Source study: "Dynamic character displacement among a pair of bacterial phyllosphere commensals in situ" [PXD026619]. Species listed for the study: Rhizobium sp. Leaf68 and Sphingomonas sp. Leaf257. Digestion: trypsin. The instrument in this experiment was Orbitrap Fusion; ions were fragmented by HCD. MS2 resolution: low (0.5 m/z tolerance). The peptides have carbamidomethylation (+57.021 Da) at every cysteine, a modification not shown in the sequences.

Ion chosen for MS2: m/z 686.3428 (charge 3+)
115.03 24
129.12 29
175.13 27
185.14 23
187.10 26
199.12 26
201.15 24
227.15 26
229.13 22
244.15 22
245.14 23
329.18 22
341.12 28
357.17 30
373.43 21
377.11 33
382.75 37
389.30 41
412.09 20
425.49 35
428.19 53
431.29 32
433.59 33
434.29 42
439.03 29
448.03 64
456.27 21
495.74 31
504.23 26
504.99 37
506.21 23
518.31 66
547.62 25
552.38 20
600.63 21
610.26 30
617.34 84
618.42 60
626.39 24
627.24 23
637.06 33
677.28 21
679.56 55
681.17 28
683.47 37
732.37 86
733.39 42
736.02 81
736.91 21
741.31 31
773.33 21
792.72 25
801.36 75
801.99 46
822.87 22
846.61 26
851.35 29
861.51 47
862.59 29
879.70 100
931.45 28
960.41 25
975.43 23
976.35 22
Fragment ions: 879.70: y17²⁺, 617.34: y6, 736.02: y14²⁺, 801.36: y15²⁺, 679.56: y13²⁺, 861.51: y8, 382.75: y7²⁺, 431.29: y4, 357.17: b4, 129.12: y1-H2O, 851.35: y16²⁺, 862.59: y8 M+1, 187.10: b2, 975.43: y9, 329.18: a4, 456.27: b5, 600.63: y11²⁺
Peptide: ADIGVMISASHNPFADNGIK
ID confidence: high
Also possible: none
Modifications: none; Calculated monoisotopic mass: 2056.0048 Da; Error: +0.9 ppm; Backbone bonds with an ion: 12 of 19; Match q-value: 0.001; Protein: Phosphoglucosamine mutase (glmM, A0A147J971); Position in protein: 93-112; Order taken from the database: A1-D2, S8-A9, S10-H11, A15-D16, N17-K20